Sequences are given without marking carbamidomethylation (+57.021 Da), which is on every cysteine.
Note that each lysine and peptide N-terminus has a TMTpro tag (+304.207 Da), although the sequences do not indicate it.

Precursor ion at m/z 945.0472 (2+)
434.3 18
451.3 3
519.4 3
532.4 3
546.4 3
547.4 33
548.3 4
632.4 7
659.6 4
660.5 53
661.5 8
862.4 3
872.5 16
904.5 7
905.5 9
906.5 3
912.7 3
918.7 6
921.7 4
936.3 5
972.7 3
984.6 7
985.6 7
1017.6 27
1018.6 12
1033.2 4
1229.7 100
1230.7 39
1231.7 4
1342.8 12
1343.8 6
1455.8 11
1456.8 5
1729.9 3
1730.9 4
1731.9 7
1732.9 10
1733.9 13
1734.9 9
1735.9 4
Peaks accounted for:
434.3: b1
519.4: a2
532.4: y4
547.4: b2
548.3: b2 13C
632.4: a3
660.5: b3
905.5: y7
906.5: y7 13C
984.6: b6
1018.6: y8
1229.7: y10
1230.7: y10 13C
1342.8: y11
1343.8: y11 13C
1455.8: y12
1456.8: y12 13C
Candidates: {"ELIPNIPFQ[Deamidated]MLLR": "50%", "ELIPN[Deamidated]IPFQMLLR": "50%"}
Too few site-determining ions to place the modification firmly.
From protein: Pyruvate carboxylase, mitochondrial (PC, P11498) | Protein positions: 632-644 | Taxon: Homo sapiens | Measured neutral mass: 1888.080 Da

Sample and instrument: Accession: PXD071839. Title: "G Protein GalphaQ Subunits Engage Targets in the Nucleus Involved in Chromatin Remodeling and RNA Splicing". Derived from Homo sapiens. Proteins were digested with trypsin. Which instrument and fragmentation? Orbitrap Fusion and CID. Fragment m/z values are accurate only to about 0.5.